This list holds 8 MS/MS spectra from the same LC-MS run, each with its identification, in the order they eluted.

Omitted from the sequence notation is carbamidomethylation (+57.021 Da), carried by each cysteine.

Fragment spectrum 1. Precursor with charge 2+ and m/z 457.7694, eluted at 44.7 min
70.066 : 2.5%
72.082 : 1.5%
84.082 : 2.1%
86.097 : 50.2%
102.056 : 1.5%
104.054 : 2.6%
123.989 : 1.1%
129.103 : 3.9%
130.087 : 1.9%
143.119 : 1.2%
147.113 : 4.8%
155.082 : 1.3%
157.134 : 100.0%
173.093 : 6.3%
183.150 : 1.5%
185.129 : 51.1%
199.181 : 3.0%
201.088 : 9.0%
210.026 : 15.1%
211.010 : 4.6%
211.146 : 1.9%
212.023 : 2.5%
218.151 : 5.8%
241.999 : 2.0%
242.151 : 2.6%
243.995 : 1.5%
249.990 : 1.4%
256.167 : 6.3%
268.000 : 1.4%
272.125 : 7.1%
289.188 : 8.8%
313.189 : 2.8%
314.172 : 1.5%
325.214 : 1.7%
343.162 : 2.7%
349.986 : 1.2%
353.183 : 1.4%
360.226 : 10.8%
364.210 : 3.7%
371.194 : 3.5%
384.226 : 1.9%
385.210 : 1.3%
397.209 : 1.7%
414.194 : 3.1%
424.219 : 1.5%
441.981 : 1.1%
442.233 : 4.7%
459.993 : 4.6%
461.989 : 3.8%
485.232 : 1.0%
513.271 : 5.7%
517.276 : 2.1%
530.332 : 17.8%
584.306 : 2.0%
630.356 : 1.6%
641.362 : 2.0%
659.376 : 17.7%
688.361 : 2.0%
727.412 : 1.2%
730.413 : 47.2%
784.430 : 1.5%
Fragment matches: 147.113 [y1 +K], 218.151 [y2 +A], 289.188 [y3 +A], 360.226 [y4 +A], 530.332 [y6 +AV], 659.376 [y7 +E], 730.413 [y8 +A], 185.129 [b2 +AL], 256.167 [b3 +A], 385.210 [b4 +E], 129.103 [y1-H2O], 130.087 [y1-NH3], 641.362 [y7-H2O], 157.134 [a2], 173.093 [internal AE-CO], 201.088 [internal AE], 242.151 [internal AVA], 272.125 [internal AEA], 313.189 [internal AVAA], 314.172 [internal LAE], 371.194 [internal AEAV], 72.082 [Imm-V], 84.082 [Imm-K-NH3], 86.097 [Imm-L/I], 102.056 [Imm-E]
Best hit: ALAEAVAAAK, very strong

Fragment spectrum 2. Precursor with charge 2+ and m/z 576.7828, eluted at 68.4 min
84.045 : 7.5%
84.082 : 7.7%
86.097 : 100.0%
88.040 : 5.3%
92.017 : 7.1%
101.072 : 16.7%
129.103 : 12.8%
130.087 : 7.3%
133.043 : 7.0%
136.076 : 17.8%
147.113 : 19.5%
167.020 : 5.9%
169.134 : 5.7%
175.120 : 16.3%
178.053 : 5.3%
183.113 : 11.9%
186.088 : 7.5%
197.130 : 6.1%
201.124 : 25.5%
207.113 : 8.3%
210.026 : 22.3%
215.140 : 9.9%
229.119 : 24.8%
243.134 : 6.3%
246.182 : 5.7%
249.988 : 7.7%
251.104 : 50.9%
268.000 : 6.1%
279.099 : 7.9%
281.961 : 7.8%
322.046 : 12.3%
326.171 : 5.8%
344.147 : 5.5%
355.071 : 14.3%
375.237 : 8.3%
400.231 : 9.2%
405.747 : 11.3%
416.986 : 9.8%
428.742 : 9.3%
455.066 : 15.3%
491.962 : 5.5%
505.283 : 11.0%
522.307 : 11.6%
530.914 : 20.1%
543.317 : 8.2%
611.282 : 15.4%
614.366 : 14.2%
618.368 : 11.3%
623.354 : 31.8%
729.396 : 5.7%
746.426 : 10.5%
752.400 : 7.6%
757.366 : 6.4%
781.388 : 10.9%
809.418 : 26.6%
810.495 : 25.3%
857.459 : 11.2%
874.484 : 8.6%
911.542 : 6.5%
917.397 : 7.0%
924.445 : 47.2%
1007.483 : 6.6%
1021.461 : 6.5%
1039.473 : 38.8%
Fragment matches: 175.120 [y1 +R], 375.237 [y3 +TV], 522.307 [y4 +F], 623.354 [y5 +T], 752.400 [y6 +E], 809.418 [y7 +G], 924.445 [y8 +D], 1039.473 [y9 +D], 229.119 [b2 +LD], 344.147 [b3 +D], 505.283 [y4-NH3], 1021.461 [y9-H2O], 201.124 [a2], 84.045 [Imm-E-H2O], 86.097 [Imm-L/I], 88.040 [Imm-D]
Best hit: LDDGETFTVR, very strong

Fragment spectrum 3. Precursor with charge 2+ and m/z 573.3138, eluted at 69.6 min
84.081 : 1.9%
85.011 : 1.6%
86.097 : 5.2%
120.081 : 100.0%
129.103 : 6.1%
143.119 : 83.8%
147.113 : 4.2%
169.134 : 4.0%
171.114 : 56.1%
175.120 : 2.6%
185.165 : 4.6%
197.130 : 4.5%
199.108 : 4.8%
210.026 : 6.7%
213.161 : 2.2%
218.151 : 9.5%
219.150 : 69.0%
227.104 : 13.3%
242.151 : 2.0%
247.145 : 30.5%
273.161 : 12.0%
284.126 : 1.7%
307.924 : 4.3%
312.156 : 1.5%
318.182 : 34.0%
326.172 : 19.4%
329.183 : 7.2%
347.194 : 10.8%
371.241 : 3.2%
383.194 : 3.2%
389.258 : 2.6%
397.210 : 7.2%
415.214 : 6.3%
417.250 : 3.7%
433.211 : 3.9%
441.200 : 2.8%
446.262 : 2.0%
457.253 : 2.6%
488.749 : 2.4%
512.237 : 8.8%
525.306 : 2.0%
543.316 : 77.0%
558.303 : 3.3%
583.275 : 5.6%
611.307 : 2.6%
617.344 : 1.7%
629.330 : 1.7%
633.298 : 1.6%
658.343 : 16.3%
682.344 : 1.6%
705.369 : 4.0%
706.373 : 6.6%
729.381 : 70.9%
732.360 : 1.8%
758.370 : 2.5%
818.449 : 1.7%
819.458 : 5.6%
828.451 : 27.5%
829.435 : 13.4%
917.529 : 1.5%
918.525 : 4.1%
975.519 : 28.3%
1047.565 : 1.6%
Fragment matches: 147.113 [y1 +K], 218.151 [y2 +A], 347.194 [y3 +E], 446.262 [y4 +V], 543.316 [y5 +P], 658.343 [y6 +D], 729.381 [y7 +A], 828.451 [y8 +V], 975.519 [y9 +F], 171.114 [b2 +AV], 318.182 [b3 +F], 417.250 [b4 +V], 129.103 [y1-H2O], 329.183 [y3-H2O], 525.306 [y5-H2O], 143.119 [a2], 389.258 [a4], 169.134 [internal PV-CO], 197.130 [internal PV], 219.150 [internal VF-CO], 247.145 [internal VF], 284.126 [internal ADP], 312.156 [internal DPV], 383.194 [internal VADP], 397.210 [internal PVEA], 433.211 [internal FVAD], 441.200 [internal DPVE], 84.081 [Imm-K-NH3], 120.081 [Imm-F]
Best hit: AVFVADPVEAK, very strong
Apparently also in the isolation window: PEVIFTGPAGR, 2+, precursor 572.31. Ions: 175.120 [y1], 227.104 [b2], 326.172 [b3], 457.253 [y5], 558.303 [y6], 705.369 [y7], 917.529 [y9]

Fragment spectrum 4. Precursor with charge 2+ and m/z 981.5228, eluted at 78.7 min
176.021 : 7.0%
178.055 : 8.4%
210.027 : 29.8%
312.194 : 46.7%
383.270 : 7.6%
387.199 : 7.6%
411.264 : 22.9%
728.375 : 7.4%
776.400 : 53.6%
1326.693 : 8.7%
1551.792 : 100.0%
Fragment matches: 387.199 [y3 +PDR], 728.375 [y7], 1326.693 [y14], 1551.792 [y16 +PQ], 776.400 [y16^2+], 312.194 [b3 +TPI], 411.264 [b4 +V], 383.270 [a4]
Best hit: TPIVPQGGNTGLVGGQVPDR, strong

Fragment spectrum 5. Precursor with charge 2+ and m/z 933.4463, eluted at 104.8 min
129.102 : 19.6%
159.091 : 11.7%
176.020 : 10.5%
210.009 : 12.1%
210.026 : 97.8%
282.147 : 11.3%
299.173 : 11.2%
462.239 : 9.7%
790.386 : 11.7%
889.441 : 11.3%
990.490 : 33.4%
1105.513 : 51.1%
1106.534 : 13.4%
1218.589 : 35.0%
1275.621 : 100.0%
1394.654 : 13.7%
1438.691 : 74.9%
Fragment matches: 462.239 [y4], 889.441 [y8], 990.490 [y9 +T], 1105.513 [y10 +D], 1218.589 [y11 +L], 1275.621 [y12 +G], 1438.691 [y13 +Y], 282.147 [b3-H2O], 299.173 [internal GLQ]
Best hit: EGLQYGLDTVEQATGER, strong

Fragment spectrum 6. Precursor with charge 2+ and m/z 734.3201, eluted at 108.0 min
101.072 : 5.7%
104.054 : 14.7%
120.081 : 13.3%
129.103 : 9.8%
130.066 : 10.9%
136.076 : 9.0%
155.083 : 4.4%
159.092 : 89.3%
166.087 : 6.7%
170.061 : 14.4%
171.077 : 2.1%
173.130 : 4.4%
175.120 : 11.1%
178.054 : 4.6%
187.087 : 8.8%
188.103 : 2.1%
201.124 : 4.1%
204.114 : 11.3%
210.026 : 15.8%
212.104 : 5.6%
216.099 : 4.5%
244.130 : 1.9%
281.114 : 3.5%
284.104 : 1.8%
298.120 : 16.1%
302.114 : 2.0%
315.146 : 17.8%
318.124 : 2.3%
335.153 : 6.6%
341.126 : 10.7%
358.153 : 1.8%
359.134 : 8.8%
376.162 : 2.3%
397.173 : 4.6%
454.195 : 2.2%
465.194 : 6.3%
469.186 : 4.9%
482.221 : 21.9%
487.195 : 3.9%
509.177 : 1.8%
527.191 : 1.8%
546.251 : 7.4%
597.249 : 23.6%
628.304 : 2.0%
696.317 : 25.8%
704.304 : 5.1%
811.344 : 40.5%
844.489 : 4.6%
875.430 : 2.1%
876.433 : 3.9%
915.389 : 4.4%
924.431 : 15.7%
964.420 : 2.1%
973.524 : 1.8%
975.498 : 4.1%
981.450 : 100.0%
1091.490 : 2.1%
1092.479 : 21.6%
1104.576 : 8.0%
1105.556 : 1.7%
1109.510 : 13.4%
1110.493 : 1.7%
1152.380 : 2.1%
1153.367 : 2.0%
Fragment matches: 175.120 [y1 +R], 335.153 [y2 +C], 482.221 [y3 +F], 597.249 [y4 +D], 696.317 [y5 +V], 811.344 [y6 +D], 924.431 [y7 +L], 981.450 [y8 +G], 1109.510 [y9 +Q], 359.134 [b3 +GDW], 487.195 [b4 +Q], 318.124 [y2-NH3], 465.194 [y3-NH3], 397.173 [y6-H2O^2+], 964.420 [y8-NH3], 1091.490 [y9-H2O], 1092.479 [y9-NH3], 546.251 [y9-H2O^2+], 341.126 [b3-H2O], 469.186 [b4-H2O], 527.191 [b5-NH3], 302.114 [internal DW], 315.146 [internal WQ], 101.072 [Imm-Q], 120.081 [Imm-F], 159.092 [Imm-W]
Best hit: GDWQGLDVDFCR, very strong

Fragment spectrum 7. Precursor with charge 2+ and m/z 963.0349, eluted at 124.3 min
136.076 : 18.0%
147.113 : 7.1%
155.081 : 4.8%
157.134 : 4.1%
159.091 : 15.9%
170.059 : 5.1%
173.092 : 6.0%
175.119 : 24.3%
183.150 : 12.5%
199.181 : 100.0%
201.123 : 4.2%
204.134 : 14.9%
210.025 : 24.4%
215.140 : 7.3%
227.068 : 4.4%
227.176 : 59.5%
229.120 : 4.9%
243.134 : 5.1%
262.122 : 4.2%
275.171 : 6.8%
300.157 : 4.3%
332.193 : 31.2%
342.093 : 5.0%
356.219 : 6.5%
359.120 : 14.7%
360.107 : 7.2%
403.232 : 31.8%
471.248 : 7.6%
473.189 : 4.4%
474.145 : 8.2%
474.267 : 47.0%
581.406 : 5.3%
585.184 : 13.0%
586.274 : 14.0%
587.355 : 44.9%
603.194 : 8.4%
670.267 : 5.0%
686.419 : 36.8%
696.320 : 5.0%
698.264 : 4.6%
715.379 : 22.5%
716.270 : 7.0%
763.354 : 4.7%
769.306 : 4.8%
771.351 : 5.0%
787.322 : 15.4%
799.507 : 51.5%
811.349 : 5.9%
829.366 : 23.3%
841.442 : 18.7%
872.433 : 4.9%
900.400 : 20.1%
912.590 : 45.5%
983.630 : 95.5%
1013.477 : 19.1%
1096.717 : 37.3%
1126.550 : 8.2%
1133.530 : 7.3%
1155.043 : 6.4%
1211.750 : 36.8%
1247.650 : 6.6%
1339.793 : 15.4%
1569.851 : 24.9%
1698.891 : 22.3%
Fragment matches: 147.113 [y1 +K], 204.134 [y2 +G], 275.171 [y3 +A], 332.193 [y4 +G], 403.232 [y5 +A], 474.267 [y6 +A], 587.355 [y7 +L], 686.419 [y8 +V], 799.507 [y9 +L], 912.590 [y10 +I], 983.630 [y11 +A], 1096.717 [y12 +I], 1211.750 [y13 +D], 1339.793 [y14 +Q], 1569.851 [y16 +DD], 1698.891 [y17 +E], 227.176 [b2 +LI], 356.219 [b3 +E], 471.248 [b4 +D], 586.274 [b5 +D], 829.366 [b7 +QD], 1013.477 [b9 +IA], 1126.550 [b10 +I], 841.442 [y17-NH3^2+], 696.320 [b6-H2O], 811.349 [b7-H2O], 199.181 [a2], 201.123 [internal DI-CO], 215.140 [internal IE-CO], 229.120 [internal DI], 243.134 [internal IE], 300.157 [internal DIA], 342.093 [internal EDD-H2O], 359.120 [internal DDQ], 360.107 [internal EDD], 473.189 [internal IEDD], 474.145 [internal DDQD]
Best hit: LIEDDQDIAILVLAAGAGK, very strong

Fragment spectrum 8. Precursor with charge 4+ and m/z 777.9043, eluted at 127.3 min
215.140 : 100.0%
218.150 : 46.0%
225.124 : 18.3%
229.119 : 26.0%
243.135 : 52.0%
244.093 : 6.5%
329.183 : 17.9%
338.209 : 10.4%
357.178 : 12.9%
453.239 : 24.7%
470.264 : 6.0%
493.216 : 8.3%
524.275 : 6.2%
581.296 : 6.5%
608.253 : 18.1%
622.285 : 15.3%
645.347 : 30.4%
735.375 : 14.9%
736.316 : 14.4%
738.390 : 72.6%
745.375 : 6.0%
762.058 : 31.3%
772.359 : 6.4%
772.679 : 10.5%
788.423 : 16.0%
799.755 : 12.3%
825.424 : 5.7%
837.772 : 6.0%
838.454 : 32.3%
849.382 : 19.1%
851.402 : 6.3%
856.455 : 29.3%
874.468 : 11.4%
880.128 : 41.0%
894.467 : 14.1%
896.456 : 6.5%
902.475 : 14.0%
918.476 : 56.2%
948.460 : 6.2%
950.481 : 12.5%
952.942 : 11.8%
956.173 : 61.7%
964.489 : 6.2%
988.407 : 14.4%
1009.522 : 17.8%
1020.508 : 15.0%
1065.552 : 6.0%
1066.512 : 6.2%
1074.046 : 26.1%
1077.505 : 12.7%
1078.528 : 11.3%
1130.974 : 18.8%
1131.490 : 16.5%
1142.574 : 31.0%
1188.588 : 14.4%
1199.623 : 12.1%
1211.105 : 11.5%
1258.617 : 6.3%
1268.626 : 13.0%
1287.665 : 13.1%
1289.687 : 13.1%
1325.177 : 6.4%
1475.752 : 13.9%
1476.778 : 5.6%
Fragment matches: 218.150 [y2 +AK], 1289.687 [y12], 645.347 [y12^2+], 1475.752 [y13 +W], 738.390 [y13^2+], 838.454 [y15^2+ +TV], 902.475 [y16^2+ +Q], 1009.522 [y18^2+ +DV], 1074.046 [y19^2+ +E], 1142.574 [y20^2+ +H], 762.058 [y20^3+], 799.755 [y21^3+ +L], 856.455 [y23^3+ +GL], 880.128 [y24^3+ +A], 918.476 [y25^3+ +D], 956.173 [y26^3+ +L], 243.135 [b2 +EL], 964.489 [b26^3+], 329.183 [y3-H2O], 225.124 [b2-H2O], 338.209 [b3-H2O], 453.239 [b4-H2O], 524.275 [b5-H2O], 581.296 [b6-H2O], 1188.588 [b11-H2O], 1287.665 [b12-H2O], 215.140 [a2], 229.119 [internal LD], 244.093 [internal DAG], 357.178 [internal LDAG]
Best hit: ELLDAGLLHEDVQTVWGEGLRPYAVEAK, strong

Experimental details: Enzymatic digestion was performed using trypsin. Recorded on Q Exactive.